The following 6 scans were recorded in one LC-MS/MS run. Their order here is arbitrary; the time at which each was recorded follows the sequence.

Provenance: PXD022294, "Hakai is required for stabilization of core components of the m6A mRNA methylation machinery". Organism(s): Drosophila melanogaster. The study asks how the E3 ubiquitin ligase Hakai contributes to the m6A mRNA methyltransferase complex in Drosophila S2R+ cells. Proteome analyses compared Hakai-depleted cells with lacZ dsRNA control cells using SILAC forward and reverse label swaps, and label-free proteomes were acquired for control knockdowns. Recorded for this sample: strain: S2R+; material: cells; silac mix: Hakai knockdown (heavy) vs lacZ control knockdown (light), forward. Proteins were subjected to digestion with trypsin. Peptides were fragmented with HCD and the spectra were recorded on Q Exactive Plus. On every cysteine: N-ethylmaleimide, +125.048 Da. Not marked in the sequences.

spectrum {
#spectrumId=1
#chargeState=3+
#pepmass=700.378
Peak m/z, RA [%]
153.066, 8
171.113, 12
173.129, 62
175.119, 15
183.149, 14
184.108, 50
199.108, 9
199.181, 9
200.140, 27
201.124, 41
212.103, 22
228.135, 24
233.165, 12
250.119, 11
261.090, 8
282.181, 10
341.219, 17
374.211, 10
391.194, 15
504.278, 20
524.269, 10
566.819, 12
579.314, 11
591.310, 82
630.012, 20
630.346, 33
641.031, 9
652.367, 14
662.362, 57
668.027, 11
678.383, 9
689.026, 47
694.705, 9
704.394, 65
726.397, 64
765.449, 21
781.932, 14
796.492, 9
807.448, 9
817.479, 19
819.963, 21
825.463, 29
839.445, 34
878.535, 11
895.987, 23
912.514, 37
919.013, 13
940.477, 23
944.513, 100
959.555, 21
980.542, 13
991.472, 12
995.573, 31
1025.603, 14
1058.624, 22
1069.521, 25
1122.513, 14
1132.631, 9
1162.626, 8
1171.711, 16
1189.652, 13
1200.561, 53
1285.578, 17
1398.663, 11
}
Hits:
  NPPIDLM(+15.99)IGHGIVPICIR - almost certain
Peak annotations: {"944.513": "y_16^2+", "726.397": "y_5", "662.362": "y_17^3+", "184.108": "a_2", "912.514": "y_16-64^2+", "839.445": "y_14^2+", "630.346": "y_16^3+ isotope", "995.573": "y_8", "825.463": "y_6", "895.987": "y_15^2+", "212.103": "b_2", "630.012": "y_16^3+", "175.119": "y_1", "781.932": "y_13^2+", "1189.652": "y_10", "566.819": "y_9^2+", "250.119": "y_3-17^2+", "374.211": "int LM(+15.99)I", "694.705": "p-17^3+", "1132.631": "y_9", "807.448": "y_14-64^2+"}
Likely also present: LDQDLDKYMYLISLSER, 3+, precursor 701.36. Ions: y_3 391.194, y_4 504.278, y_5 591.310, y_6 704.394, y_7 817.479, y_8 980.542, b_8 991.472, b_9 1122.513, b_10 1285.578, b_11 1398.663
Recorded at 145.7 min

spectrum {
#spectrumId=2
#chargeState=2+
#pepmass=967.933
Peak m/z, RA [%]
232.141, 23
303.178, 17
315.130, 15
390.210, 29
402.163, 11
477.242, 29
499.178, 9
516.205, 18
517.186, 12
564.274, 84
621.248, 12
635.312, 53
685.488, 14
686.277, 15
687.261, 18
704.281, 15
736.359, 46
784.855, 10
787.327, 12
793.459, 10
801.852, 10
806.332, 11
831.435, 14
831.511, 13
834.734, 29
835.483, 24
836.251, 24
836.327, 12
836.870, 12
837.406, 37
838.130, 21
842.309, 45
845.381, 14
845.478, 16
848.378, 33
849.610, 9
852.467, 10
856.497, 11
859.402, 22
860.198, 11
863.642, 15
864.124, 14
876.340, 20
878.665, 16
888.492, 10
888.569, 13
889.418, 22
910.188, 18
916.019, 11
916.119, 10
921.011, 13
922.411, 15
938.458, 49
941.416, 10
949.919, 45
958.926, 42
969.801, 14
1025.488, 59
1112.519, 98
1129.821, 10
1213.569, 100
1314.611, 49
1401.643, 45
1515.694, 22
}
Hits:
  TGSSSNSTTSSTTTASSSAGR - almost certain
Peak annotations: {"1213.569": "y_13", "1112.519": "y_12", "564.274": "y_6", "1025.488": "y_11", "635.312": "y_7", "1314.611": "y_14", "938.458": "y_10", "736.359": "y_8", "1401.643": "y_15", "958.926": "p-18^2+", "837.406": "y_9", "390.210": "y_4", "477.242": "y_5", "232.141": "y_2", "1515.694": "y_16", "516.205": "b_6-18", "303.178": "y_3", "315.130": "b_4-18", "704.281": "b_8-18", "845.381": "y_18^2+", "517.186": "b_6-17", "836.870": "y_18-17^2+", "621.248": "b_7", "402.163": "b_5-18"}
Recorded at 14.1 min

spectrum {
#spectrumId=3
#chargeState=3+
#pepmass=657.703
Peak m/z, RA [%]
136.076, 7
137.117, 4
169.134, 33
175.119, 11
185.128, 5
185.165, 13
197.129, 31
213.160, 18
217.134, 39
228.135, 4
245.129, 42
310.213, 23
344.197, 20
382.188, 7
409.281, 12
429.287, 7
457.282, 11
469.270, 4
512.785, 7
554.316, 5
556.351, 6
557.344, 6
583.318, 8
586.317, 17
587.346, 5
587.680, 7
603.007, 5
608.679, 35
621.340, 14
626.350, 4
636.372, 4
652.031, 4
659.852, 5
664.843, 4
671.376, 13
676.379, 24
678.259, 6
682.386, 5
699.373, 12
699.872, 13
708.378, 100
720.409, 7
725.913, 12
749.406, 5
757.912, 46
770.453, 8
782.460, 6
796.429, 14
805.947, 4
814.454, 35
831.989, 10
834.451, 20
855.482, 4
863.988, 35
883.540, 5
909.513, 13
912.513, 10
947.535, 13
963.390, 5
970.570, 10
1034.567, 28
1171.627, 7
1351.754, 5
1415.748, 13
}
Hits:
  FPVIVPFHSLNVSM(+15.99)LVR - almost certain
Peak annotations: {"708.378": "y_12^2+", "757.912": "y_13^2+", "245.129": "b_2", "217.134": "a_2", "814.454": "y_14^2+", "608.679": "y_16^3+", "863.988": "y_15^2+", "169.134": "int PV-28", "197.129": "int PV", "1034.567": "y_9", "676.379": "y_12-64^2+", "310.213": "int PVI", "344.197": "b_3", "834.451": "y_7", "213.160": "int VI", "586.317": "y_10^2+", "621.340": "y_5", "185.165": "int VI-28", "1415.748": "y_12", "947.535": "y_8", "699.872": "y_12-18^2+ isotope", "725.913": "y_13-64^2+", "699.373": "y_12-18^2+", "409.281": "int PVIV", "175.119": "y_1", "457.282": "b_4", "831.989": "y_15-64^2+", "912.513": "y_16^2+", "970.570": "y_9-64", "770.453": "y_7-64", "382.188": "int PFH", "512.785": "b_9^2+", "429.287": "a_4", "720.409": "y_6", "1171.627": "y_10", "782.460": "b_7-18", "556.351": "b_5", "557.344": "y_5-64", "883.540": "y_8-64", "659.852": "y_11^2+", "749.406": "y_13-17^2+", "1351.754": "y_12-64", "554.316": "y_10-64^2+", "469.270": "b_8^2+", "805.947": "y_14-17^2+", "855.482": "y_15-17^2+", "626.350": "b_11^2+", "652.031": "p-17^3+", "636.372": "p-64^3+", "228.135": "int LN"}
Recorded at 147.9 min

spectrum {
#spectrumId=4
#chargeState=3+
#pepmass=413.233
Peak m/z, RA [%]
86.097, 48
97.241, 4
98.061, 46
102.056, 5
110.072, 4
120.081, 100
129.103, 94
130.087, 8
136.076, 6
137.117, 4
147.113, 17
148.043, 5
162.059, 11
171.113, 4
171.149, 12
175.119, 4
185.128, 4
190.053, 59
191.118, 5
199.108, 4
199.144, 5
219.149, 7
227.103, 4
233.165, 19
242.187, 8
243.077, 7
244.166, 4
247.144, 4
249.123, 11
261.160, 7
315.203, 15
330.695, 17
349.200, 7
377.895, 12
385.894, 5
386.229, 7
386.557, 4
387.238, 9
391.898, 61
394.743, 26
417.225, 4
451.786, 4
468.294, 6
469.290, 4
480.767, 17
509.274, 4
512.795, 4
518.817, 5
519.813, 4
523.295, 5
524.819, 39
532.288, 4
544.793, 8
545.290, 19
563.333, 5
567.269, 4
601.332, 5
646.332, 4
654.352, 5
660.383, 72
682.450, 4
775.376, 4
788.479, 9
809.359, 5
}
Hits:
  (+42.01)-M(+15.99)FLKPYRPK - almost certain
Peak annotations: {"120.081": "imm F", "129.103": "y_1-18", "660.383": "y_5", "391.898": "p-64^3+", "190.053": "b_1", "86.097": "imm L/I", "524.819": "y_8^2+", "394.743": "y_6^2+", "233.165": "int FL-28", "147.113": "y_1", "330.695": "y_5^2+", "162.059": "a_1", "788.479": "y_6", "130.087": "y_1-17", "242.187": "int LK", "261.160": "int FL", "386.229": "y_6-17^2+", "136.076": "imm Y", "563.333": "y_4", "417.225": "int PYR", "244.166": "y_2"}
Recorded at 63.4 min

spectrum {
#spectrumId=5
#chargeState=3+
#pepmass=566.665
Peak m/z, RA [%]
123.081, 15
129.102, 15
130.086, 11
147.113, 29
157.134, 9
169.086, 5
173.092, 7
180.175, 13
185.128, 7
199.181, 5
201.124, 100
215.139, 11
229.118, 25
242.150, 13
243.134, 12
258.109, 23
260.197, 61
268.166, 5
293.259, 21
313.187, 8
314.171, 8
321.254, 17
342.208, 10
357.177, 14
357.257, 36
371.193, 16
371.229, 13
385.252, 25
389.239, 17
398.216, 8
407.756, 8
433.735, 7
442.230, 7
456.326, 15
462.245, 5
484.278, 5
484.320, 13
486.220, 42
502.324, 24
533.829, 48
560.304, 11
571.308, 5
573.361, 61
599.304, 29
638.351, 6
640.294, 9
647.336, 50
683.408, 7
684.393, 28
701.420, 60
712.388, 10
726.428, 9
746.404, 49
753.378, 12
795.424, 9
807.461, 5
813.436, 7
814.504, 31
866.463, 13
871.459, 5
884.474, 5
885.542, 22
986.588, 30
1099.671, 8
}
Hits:
  DIQEIITALQAIELK - almost certain
Peak annotations: {"201.124": "a_2", "573.361": "y_5", "260.197": "y_2", "701.420": "y_6", "486.220": "b_4", "814.504": "y_7", "986.588": "y_9", "147.113": "y_1", "599.304": "b_5", "684.393": "y_6-17", "229.118": "b_2", "502.324": "y_4", "258.109": "int QE", "885.542": "y_8", "389.239": "y_3", "371.193": "int IQE", "129.102": "y_1-18", "357.177": "b_3", "242.150": "int IQ", "866.463": "b_8-18", "371.229": "y_3-18", "243.134": "int EI", "215.139": "int IT", "130.086": "y_1-17", "342.208": "y_6-18^2+", "712.388": "b_6", "795.424": "b_7-18", "157.134": "int AL-28", "726.428": "y_13-18^2+", "1099.671": "y_10", "407.756": "y_7^2+", "314.171": "int AIE", "313.187": "int ALQ", "185.128": "int AL", "683.408": "y_6-18", "442.230": "int QAIE", "173.092": "int TA", "813.436": "b_7", "884.474": "b_8", "484.278": "int IQEI", "571.308": "a_5"}
Recorded at 155.8 min

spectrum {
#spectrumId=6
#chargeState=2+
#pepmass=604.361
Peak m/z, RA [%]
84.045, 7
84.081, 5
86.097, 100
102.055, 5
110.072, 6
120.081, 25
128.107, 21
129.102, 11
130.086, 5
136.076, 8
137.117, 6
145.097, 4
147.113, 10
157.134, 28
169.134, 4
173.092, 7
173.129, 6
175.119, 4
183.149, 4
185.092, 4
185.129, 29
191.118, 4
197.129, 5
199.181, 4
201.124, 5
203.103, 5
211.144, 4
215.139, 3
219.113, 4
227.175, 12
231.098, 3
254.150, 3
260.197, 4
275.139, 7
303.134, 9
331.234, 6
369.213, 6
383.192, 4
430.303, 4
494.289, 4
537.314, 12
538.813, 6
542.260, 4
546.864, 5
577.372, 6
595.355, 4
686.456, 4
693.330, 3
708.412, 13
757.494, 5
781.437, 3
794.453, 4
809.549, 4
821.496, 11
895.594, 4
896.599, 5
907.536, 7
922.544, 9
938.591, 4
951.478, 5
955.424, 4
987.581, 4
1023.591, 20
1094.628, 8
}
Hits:
  IATTLMFVALK - almost certain
Peak annotations: {"86.097": "imm L/I", "185.129": "b_2", "157.134": "a_2", "120.081": "imm F", "1023.591": "y_9", "708.412": "y_6", "129.102": "y_1-18", "821.496": "y_7", "147.113": "y_1", "922.544": "y_8", "1094.628": "y_10", "173.092": "int AT", "331.234": "y_3", "538.813": "y_10-18^2+", "577.372": "y_5", "369.213": "b_4-18", "84.081": "imm K-17", "197.129": "int TL-18", "130.086": "y_1-17", "203.103": "int TT", "595.355": "p-18^2+", "185.092": "int TT-18", "430.303": "y_4", "260.197": "y_2", "145.097": "int AT-28", "215.139": "int TL"}
Recorded at 127.6 min